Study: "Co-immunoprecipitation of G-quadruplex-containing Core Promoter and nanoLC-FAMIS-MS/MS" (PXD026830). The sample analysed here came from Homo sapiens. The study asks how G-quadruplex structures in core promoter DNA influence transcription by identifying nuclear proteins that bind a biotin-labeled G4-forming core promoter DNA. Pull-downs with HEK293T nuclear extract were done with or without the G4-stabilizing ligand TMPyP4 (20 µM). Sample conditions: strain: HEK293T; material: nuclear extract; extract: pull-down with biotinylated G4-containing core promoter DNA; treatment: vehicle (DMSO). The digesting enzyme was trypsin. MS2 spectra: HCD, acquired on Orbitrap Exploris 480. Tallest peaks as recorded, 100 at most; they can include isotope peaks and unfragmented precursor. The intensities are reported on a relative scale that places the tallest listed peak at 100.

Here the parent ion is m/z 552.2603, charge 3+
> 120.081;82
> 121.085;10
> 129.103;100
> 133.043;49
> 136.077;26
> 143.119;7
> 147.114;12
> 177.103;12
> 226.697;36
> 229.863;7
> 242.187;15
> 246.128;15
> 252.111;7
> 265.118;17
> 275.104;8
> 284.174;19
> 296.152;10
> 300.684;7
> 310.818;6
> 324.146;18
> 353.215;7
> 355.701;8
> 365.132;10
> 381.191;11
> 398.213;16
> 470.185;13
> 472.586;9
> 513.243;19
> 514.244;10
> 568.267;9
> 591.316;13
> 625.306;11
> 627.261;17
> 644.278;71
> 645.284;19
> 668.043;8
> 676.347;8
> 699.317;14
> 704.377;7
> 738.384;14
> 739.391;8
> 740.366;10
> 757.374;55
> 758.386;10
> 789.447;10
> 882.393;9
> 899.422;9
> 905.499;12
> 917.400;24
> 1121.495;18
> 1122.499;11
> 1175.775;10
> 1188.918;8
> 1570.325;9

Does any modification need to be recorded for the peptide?
Yes. Modification(s): carbamidomethylation on C7.

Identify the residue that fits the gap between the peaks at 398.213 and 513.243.
Observed 115.030, residue mass 115.027, matched to aspartate (D).

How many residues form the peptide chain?
13 residues.

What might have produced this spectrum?
#1 LKEYGFC[Carbamidomethyl]IMDNHK	very high

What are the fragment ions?
147.114 y1 +K; 284.174 y2 +H; 398.213 y3 +N; 513.243 y4 +D; 644.278 y5 +M; 757.374 y6 +I; 917.400 y7 +C[Carbamidomethyl]; 1121.495 y9 +GF; 242.187 b2 +LK; 591.316 b5 +EYG; 738.384 b6 +F; 129.103 y1-H2O; 381.191 y3-NH3; 627.261 y5-NH3; 353.215 b3-H2O; 252.111 int NH; 365.132 int GFC[Carbamidomethyl]; 120.081 immonium F; 133.043 immonium C(cam); 136.077 immonium Y; 121.085 immonium F 13C; 514.244 y4 13C; 645.284 y5 13C; 739.391 b6 13C; 1122.499 y9 13C

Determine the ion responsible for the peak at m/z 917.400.
m/z 917.400 is labelled y7, which refers to the last 7 residues (CIMDNHK), charge 1+.